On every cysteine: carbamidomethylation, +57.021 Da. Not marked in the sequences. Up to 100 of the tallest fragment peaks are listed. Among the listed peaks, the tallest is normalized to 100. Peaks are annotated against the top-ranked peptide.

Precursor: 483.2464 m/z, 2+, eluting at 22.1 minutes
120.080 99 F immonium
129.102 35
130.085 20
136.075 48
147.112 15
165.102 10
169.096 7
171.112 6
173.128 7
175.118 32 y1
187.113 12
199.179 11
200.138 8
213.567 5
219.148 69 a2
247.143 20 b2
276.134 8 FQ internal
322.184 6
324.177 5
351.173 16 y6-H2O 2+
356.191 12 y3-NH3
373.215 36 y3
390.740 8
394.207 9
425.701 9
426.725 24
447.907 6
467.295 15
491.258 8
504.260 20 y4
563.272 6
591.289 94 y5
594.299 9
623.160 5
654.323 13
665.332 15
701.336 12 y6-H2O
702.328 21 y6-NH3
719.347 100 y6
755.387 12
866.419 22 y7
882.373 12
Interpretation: VFQSMPTR (99%)
Monoisotopic mass: 964.4800 Da | Precursor error: -1.9 ppm | Matched intensity: 62% | Bonds covered: 6 of 7 | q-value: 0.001 | Protein: Embryonic developmental protein tofu-6 (tofu-6, Q09293) | Position in protein: 234-241 | Taxon: Caenorhabditis elegans | Observed mass: 964.478 Da | Residues the ladder does not order: P6-T7

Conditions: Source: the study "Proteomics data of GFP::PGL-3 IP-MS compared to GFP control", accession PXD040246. Origin (species): Caenorhabditis elegans. Recorded for this sample: material: embryos; treatment: heat stress (26 °C); extract: GFP-Trap immunoprecipitation. Proteolysis: trypsin. MS2 spectra: HCD, acquired on Orbitrap Exploris 480.